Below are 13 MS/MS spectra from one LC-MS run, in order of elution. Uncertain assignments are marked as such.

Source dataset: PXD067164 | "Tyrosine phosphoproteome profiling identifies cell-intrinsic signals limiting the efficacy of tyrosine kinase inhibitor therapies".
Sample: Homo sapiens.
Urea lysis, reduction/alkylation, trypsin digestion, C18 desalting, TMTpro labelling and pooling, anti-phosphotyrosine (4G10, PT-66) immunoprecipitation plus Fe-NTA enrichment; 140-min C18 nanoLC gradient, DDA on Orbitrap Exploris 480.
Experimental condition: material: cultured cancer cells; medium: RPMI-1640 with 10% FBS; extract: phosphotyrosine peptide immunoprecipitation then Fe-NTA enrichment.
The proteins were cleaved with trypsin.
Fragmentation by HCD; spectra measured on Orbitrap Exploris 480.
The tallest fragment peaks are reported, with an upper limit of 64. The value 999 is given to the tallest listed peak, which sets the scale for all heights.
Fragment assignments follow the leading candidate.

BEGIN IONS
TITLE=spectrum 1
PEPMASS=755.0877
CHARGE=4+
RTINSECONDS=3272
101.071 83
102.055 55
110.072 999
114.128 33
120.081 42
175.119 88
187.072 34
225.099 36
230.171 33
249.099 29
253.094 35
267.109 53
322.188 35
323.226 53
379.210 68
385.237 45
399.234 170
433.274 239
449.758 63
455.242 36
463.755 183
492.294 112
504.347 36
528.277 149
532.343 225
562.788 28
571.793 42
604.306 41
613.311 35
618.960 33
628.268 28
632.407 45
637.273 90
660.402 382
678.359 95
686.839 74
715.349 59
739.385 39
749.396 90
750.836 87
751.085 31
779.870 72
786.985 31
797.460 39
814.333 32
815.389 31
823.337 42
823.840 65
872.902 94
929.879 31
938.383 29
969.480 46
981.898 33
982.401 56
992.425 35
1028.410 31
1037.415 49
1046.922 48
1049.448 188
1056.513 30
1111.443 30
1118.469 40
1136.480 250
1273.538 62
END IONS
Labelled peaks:
y1 175.119
y2 322.188
y3 379.210
y4 492.294
y6 678.359
y7 749.396
y8 992.425
y9 1049.448
y10 1136.480
y11 1273.538
y11^2 637.273
y15^2 823.337
y17^2 938.383
y18^2 981.898
b1 433.274
b2 532.343
b3 660.402
b4 797.460
b4^2 399.234
b5^2 463.755
b6^2 528.277
b7^2 571.793
b9^2 686.839
b10^2 715.349
b11^2 779.870
b12^2 815.389
b13^2 872.902
y5-17 604.306
y10-18 1118.469
y11-18^2 628.268
y15-18^2 814.333
y19-18^2 1037.415
b5-17^2 455.242
b7-18^2 562.788
b8-18^2 613.311
a2 504.347
a3 632.407
p-17^4 750.836
int. EG 187.072
int. HS 225.099
int. HE-18 249.099
int. DH 253.094
int. HE 267.109
imm. Q 101.071
imm. E 102.055
imm. H 110.072
imm. F 120.081
p-17^4 iso1 751.085
y15^2 iso1 823.840
y18^2 iso1 982.401
Peptide candidates:
1) (+304.21)-QVQHEESTEGEADHSGY(+79.97)AGELGFR: firm
Mods: a TMTpro tag on the N-terminus and phosphorylation on Y17
Monoisotopic mass: 3016.3161 Da
Taxon: Homo sapiens
Residues the ladder does not order: T8-E9, G19-E20

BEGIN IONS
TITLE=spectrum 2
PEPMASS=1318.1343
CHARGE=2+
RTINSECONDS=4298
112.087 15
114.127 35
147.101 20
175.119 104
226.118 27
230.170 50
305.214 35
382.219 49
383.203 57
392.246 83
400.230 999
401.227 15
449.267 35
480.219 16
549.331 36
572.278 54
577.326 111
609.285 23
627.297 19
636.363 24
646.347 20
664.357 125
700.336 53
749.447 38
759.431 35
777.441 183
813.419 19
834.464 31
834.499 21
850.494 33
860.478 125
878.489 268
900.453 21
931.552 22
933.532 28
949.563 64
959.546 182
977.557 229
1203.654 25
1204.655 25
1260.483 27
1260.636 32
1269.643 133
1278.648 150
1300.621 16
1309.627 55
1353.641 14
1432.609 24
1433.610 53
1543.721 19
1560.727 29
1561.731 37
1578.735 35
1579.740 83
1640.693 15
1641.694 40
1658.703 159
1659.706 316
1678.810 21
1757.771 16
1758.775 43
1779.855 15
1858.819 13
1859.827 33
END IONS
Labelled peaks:
y1 175.119
y3 400.230
y5 572.278
y6 700.336
y7 813.419
y8 900.453
y12 1432.609
y14 1658.703
y15 1757.771
y16 1858.819
b1 392.246
b2 449.267
b3 577.326
b4 664.357
b5 777.441
b6 878.489
b7 977.557
b9 1203.654
y3-18 382.219
y3-17 383.203
y14-18 1640.693
b4-18 646.347
b5-18 759.431
b6-18 860.478
b7-18 959.546
a3 549.331
a4 636.363
a5 749.447
a6 850.494
a7 949.563
p-17^2 1309.627
int. PQ 226.118
imm. R-17 112.087
cleaved tag 305.214
b9 iso1 1204.655
y14 iso1 1659.706
Peptide candidates:
1) (+304.21)-SGQSLTVPESTY(+79.97)TSIQGDPQR: good
Mods: a TMTpro tag on the N-terminus and phosphorylation on Y12
Monoisotopic mass: 2634.2499 Da
Taxon: Homo sapiens
Residues the ladder does not order: P8-E9, S10-T13, G17-D18, P19-Q20

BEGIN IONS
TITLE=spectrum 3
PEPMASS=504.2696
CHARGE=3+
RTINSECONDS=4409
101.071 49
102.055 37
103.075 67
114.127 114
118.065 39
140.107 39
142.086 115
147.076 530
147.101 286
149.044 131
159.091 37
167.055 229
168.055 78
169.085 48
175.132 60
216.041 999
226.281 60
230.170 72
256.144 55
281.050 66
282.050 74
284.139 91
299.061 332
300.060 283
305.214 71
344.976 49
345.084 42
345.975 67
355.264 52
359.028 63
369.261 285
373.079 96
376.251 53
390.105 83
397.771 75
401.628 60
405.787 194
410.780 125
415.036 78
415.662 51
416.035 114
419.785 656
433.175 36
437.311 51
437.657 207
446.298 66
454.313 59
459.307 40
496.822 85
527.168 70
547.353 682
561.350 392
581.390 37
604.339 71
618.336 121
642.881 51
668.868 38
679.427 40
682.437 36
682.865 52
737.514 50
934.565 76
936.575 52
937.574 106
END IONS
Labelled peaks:
b1 737.514
b1^2 369.261
b2-98^2 410.780
imm. E 102.055
cleaved tag 305.214
Peptide candidates:
1) (+304.21)-K(+304.21)T(+79.97)MGTER: tentative
2) (+304.21)-K(+304.21)TMGT(+79.97)ER: speculative

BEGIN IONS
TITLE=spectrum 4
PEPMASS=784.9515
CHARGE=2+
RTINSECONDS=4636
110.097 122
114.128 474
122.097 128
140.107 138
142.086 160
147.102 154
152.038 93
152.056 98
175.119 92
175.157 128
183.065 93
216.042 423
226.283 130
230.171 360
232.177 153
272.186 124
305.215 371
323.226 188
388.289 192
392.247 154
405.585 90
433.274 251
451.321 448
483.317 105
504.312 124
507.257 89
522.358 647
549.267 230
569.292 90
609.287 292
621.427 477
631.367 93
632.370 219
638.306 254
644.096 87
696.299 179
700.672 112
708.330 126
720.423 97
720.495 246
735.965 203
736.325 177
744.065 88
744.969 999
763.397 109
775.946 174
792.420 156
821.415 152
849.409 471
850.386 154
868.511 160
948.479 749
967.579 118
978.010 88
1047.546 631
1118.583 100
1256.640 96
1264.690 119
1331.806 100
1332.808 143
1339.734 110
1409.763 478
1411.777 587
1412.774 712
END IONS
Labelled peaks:
y1 451.321
y2 522.358
y3 621.427
y4 720.495
b1 392.247
b3 736.325
b4 849.409
b5 948.479
b6 1047.546
b7 1118.583
a3 708.330
a4 821.415
p-98^2 735.965
p-18^2 775.946
imm. Y(ph) 216.042
cleaved tag 305.215
Peptide candidates:
1) (+304.21)-SY(+79.97)TLVVAK(+304.21): firm
Mods: a TMTpro tag on the N-terminus, phosphorylation on Y2 and a TMTpro tag on K8
Monoisotopic mass: 1567.8872 Da
Taxon: Homo sapiens
Residues the ladder does not order: Y2-T3

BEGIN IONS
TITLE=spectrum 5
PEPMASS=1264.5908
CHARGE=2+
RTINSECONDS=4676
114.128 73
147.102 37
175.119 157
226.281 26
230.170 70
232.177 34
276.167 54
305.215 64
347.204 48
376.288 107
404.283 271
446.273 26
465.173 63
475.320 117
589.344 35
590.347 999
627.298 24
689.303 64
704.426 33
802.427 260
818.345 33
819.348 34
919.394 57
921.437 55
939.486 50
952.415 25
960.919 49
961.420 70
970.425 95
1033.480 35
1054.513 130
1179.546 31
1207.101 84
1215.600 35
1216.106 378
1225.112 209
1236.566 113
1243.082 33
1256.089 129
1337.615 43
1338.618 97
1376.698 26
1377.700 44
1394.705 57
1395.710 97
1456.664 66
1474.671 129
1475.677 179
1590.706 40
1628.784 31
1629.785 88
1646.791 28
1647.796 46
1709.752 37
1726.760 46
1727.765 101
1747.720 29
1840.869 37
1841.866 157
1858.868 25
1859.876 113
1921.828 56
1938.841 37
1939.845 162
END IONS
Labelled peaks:
y1 175.119
y2 276.167
y3 347.204
y4 446.273
y5 689.303
y6 818.345
y7 919.394
y9 1179.546
y10 1236.566
y11 1337.615
y12 1474.671
y14 1726.760
y16 1938.841
b1 404.283
b2 475.320
b3 590.347
b5 802.427
b6 939.486
b7 1054.513
y12-18 1456.664
y16-17 1921.828
y16-18^2 960.919
a1 376.288
p-98^2 1215.600
p-17^2 1256.089
int. DPDH 465.173
cleaved tag 305.215
y6 iso1 819.348
y16-18^2 iso1 961.420
y12 iso1 1475.677
Peptide candidates:
1) (+304.21)-VADPDHDHTGFLTEY(+79.97)VATR: firm
Mods: a TMTpro tag on the N-terminus and phosphorylation on Y15
Monoisotopic mass: 2527.1705 Da
Taxon: Homo sapiens
Residues the ladder does not order: P4-D5, F11-L12

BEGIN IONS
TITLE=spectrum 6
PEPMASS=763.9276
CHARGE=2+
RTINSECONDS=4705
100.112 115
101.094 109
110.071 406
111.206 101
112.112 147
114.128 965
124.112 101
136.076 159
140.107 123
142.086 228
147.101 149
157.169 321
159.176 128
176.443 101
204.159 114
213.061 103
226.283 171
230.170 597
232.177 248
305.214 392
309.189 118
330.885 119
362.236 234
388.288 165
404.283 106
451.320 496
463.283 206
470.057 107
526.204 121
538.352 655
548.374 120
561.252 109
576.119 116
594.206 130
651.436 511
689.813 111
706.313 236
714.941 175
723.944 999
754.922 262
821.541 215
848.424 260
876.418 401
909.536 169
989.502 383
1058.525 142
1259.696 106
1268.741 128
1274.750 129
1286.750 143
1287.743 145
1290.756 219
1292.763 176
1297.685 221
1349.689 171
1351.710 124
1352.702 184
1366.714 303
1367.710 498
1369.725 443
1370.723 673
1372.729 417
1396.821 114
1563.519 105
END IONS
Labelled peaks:
y1 451.320
y2 538.352
y3 651.436
y5 821.541
b1 362.236
b2 463.283
b3 706.313
b5 876.418
b6 989.502
b7-18 1058.525
a5 848.424
p-98^2 714.941
p-18^2 754.922
imm. Y 136.076
cleaved tag 305.214
Peptide candidates:
1) (+304.21)-GTY(+79.97)GILSK(+304.21): firm
Mods: a TMTpro tag on the N-terminus, phosphorylation on Y3 and a TMTpro tag on K8
Monoisotopic mass: 1525.8402 Da
Taxon: Homo sapiens
Residues the ladder does not order: G4-I5

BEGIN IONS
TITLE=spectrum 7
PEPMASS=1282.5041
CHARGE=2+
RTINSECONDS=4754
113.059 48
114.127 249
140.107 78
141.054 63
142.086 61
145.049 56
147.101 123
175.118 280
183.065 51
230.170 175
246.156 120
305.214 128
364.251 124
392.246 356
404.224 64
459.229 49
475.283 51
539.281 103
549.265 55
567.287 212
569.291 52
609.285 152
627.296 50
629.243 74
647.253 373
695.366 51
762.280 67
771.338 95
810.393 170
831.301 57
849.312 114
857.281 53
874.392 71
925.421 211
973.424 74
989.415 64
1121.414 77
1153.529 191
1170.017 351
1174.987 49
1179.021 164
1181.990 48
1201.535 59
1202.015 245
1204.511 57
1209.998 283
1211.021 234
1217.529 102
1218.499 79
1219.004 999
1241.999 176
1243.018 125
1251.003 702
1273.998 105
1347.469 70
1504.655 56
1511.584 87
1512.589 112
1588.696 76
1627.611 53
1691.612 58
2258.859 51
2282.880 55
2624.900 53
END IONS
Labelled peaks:
y1 175.118
y2 246.156
y4 404.224
y5 647.253
y6 762.280
y7 849.312
y11 1347.469
b1 392.246
b2 539.281
b5 874.392
b6 989.415
b8 1217.529
y5-18 629.243
y7-18 831.301
y13-64 1511.584
b2-64 475.283
b4-64 695.366
b5-64 810.393
b6-64 925.421
b8-64 1153.529
a1 364.251
p-17^2 1273.998
cleaved tag 305.214
y13-64 iso1 1512.589
Peptide candidates:
1) (+304.21)-SM(+15.99)GYDDLDYGM(+15.99)MSDY(+79.97)GTAR: tentative
2) (+304.21)-SM(+15.99)GYDDLDYGMM(+15.99)SDY(+79.97)GTAR: tentative
Taxon: Homo sapiens

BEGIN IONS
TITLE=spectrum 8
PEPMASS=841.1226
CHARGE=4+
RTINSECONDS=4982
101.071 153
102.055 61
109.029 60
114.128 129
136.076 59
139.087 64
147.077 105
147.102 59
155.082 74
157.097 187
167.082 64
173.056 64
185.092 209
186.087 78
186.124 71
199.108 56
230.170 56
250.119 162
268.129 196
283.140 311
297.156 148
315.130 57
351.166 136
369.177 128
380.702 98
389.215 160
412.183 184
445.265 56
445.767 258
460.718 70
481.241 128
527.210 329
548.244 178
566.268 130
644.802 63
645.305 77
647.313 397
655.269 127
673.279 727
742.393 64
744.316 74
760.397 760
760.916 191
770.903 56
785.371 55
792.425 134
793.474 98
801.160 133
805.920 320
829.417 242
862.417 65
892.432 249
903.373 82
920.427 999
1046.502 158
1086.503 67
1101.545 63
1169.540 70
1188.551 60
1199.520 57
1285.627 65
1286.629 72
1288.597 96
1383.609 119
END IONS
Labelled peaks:
y2 147.077
y7 673.279
y8 744.316
b1 548.244
b2 647.313
b3 760.397
b4 920.427
y7-18 655.269
b3-18 742.393
b6-18 1086.503
b8-98 1288.597
a4 892.432
int. PGQ 283.140
int. PAQ 297.156
int. GQE 315.130
int. QPAD 412.183
int. PSPAQ 481.241
int. PGQED 527.210
imm. Q 101.071
imm. E 102.055
imm. Y 136.076
Peptide candidates:
1) (+304.21)-Y(+79.97)VLC(+57.02)PSTT(+79.97)PSPAQPADRGSPAAPGQEDGA: tentative
2) (+304.21)-Y(+79.97)VLC(+57.02)PS(+79.97)TTPSPAQPADRGSPAAPGQEDGA: speculative
3) (+304.21)-Y(+79.97)VLC(+57.02)PST(+79.97)TPSPAQPADRGSPAAPGQEDGA: speculative
Taxon: Homo sapiens

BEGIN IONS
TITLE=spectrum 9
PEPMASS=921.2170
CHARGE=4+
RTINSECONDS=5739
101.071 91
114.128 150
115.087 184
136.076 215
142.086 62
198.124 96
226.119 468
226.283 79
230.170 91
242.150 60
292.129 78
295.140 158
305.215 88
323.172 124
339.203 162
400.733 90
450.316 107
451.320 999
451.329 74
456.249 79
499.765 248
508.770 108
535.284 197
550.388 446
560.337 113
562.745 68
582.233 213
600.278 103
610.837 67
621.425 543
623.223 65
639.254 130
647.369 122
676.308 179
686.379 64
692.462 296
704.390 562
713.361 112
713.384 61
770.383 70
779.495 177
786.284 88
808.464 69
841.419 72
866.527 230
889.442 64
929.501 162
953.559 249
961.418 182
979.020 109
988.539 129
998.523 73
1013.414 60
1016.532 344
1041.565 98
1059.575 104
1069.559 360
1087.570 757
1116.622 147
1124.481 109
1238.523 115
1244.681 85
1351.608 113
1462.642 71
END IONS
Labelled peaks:
y1 451.320
y2 550.388
y3 621.425
y4 692.462
y5 779.495
y6 866.527
y7 953.559
y8 1116.622
y9 1244.681
y15^2 979.020
b3 560.337
b4 647.369
b5 704.390
b7 929.501
b8 1016.532
b9 1087.570
b5-18 686.379
b8-18 998.523
b9-18 1069.559
a8 988.539
a9 1059.575
int. PQ-28 198.124
int. PQ 226.119
int. QI 242.150
int. QY 292.129
int. PPQ 323.172
int. PQI 339.203
int. PQIY(+79.97) 582.233
int. PPQYN 600.278
int. PQIY(+79.97)G 639.254
int. PPQYNI 713.361
imm. Q 101.071
imm. Y 136.076
cleaved tag 305.215
Peptide candidates:
1) (+304.21)-GPTSGPQSAPQIY(+79.97)GPPQYNIQYSSSAAVK(+304.21): fair
2) (+304.21)-GPTSGPQSAPQIYGPPQY(+79.97)NIQYSSSAAVK(+304.21): speculative
Taxon: Homo sapiens

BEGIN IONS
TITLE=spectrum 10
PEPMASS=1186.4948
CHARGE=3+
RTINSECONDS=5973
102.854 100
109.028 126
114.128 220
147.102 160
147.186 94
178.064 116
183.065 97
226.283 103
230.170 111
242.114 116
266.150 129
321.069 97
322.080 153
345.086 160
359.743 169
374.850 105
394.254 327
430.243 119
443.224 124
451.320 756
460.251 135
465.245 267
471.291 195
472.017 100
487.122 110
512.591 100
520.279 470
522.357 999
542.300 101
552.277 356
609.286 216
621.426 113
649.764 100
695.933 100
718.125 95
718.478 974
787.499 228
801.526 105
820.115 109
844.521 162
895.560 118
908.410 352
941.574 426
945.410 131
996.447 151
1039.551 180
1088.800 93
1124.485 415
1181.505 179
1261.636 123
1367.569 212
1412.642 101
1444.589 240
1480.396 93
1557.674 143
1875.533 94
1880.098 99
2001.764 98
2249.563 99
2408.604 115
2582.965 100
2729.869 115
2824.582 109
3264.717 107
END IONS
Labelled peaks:
y1 451.320
y2 522.357
y3 621.426
y4 718.478
y4^2 359.743
y7 1039.551
y7^2 520.279
b1 465.245
b2 552.277
b6 908.410
b8 1124.485
b9 1181.505
b11 1367.569
y5-98 787.499
y5-98^2 394.254
y6-98 844.521
y7-98 941.574
y7-98^2 471.291
y9-98 1261.636
int. PSG 242.114
int. C(+57.02)C(+57.02) 321.069
int. PGS(+79.97) 322.080
int. GGEY(+79.97) 487.122
Peptide candidates:
1) (+304.21)-C(+57.02)SPSGDSEGGEY(+79.97)C(+57.02)SILDC(+57.02)C(+57.02)PGS(+79.97)PVAK(+304.21): fair
2) (+304.21)-C(+57.02)SPSGDSEGGEYC(+57.02)S(+79.97)ILDC(+57.02)C(+57.02)PGS(+79.97)PVAK(+304.21): speculative
Taxon: Homo sapiens

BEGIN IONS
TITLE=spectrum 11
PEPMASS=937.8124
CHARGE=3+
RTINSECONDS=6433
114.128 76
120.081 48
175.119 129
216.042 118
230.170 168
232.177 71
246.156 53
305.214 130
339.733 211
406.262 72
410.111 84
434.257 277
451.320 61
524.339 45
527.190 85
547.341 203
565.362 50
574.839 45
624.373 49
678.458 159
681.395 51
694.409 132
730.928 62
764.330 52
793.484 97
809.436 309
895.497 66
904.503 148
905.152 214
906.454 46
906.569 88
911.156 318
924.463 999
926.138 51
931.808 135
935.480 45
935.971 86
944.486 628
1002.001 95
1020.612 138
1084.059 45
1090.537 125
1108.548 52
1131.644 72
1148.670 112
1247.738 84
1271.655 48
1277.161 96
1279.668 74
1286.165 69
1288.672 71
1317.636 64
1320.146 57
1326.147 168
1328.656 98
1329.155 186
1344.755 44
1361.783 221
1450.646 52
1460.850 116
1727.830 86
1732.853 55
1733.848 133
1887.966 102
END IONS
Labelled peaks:
y1 175.119
y2 246.156
y3 678.458
y3^2 339.733
y4 793.484
y5 906.569
y6 1020.612
y7 1148.670
y7^2 574.839
y8 1247.738
y8^2 624.373
y9 1361.783
y9^2 681.395
y10 1460.850
y10^2 730.928
y13 1887.966
y13^2 944.486
y14^2 1002.001
b1 434.257
b2 547.341
b3 694.409
b4 809.436
b5 924.463
b7 1108.548
b9 1450.646
y7-17 1131.644
y9-17 1344.755
y13-18^2 935.480
y13-17^2 935.971
b5-18 906.454
b7-18 1090.537
a1 406.262
p-98^3 905.152
p-18^3 931.808
int. PSY(+79.97)V 527.190
imm. F 120.081
imm. Y(ph) 216.042
cleaved tag 305.214
Peptide candidates:
1) (+304.21)-ELFDDPSY(+79.97)VNVQNLDK(+304.21)AR: good
2) (+304.21)-ELFDDPS(+79.97)YVNVQNLDK(+304.21)AR: speculative
Mods: a TMTpro tag on the N-terminus, phosphorylation on Y8 and a TMTpro tag on K16
Monoisotopic mass: 2810.4137 Da
Taxon: Homo sapiens
Residues the ladder does not order: P6-S7

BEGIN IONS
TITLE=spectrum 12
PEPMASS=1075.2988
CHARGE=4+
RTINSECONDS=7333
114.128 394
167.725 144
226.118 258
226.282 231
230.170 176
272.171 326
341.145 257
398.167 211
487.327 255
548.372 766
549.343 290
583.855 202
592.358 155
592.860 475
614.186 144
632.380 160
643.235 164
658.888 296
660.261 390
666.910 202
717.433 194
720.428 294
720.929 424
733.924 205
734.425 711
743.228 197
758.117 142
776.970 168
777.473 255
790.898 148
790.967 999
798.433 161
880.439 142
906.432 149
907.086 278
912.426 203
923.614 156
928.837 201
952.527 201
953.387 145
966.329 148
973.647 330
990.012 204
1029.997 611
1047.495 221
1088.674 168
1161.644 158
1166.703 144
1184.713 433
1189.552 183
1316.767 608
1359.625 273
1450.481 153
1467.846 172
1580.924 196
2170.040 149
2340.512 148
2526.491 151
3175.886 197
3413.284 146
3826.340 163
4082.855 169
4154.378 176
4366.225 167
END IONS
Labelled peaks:
y2 272.171
y6 973.647
y6^2 487.327
y7 1088.674
y9 1316.767
y9^2 658.888
y12^2 880.439
y15^2 1029.997
y18^2 1189.552
y21^2 1359.625
b3 923.614
b5^2 549.343
b6 1184.713
b6^2 592.860
b8 1467.846
b8^2 734.425
b9 1580.924
b9^2 790.967
b6-18 1166.703
b6-18^2 583.855
b7-18^2 632.380
b12-17^2 952.527
int. PQ 226.118
int. PQD 341.145
int. PQDG 398.167
int. PSDY(+79.97)A 614.186
int. PQDGFD 660.261
int. PSDY(+79.97)AE 743.228
Peptide candidates:
1) (+304.21)-K(+304.21)SVSSSPWLPQDGFDPSDY(+79.97)AEPMDAVVK(+304.21)PR: good
Mods: a TMTpro tag on the N-terminus, a TMTpro tag on K1, phosphorylation on Y19 and a TMTpro tag on K28
Monoisotopic mass: 4297.1588 Da
Taxon: Homo sapiens
Residues the ladder does not order: K1-V3, P7-W8, P10-D12, G13-D15, P16-D18, Y19-E21, P22-M23, A25-K28, P29-R30

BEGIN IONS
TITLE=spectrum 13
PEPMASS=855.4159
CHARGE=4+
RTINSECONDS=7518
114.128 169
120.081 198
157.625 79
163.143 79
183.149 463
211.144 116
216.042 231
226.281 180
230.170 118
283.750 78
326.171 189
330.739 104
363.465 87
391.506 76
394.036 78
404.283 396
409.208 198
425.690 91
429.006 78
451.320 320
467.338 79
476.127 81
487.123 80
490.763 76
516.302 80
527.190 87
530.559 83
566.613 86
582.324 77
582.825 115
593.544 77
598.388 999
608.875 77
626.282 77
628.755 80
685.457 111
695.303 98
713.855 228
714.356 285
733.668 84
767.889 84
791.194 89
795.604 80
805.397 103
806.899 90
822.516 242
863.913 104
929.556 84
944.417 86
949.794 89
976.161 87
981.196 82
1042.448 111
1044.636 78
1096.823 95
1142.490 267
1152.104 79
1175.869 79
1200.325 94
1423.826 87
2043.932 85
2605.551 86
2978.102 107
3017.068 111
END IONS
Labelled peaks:
y1 451.320
y2 598.388
b1 404.283
b4 685.457
b5 822.516
b8^2 582.324
b12^2 805.397
int. PID 326.171
imm. F 120.081
imm. Y(ph) 216.042
Peptide candidates:
1) (+304.21)-VPLAHPEDM(+15.99)DPSDNY(+79.97)AEPIDTIFK(+304.21): good
Mods: a TMTpro tag on the N-terminus, oxidation on M9, phosphorylation on Y15 and a TMTpro tag on K24
Monoisotopic mass: 3417.6337 Da
Taxon: Homo sapiens
Residues the ladder does not order: P2-A4, P6-D8, M9-S12, D13-I22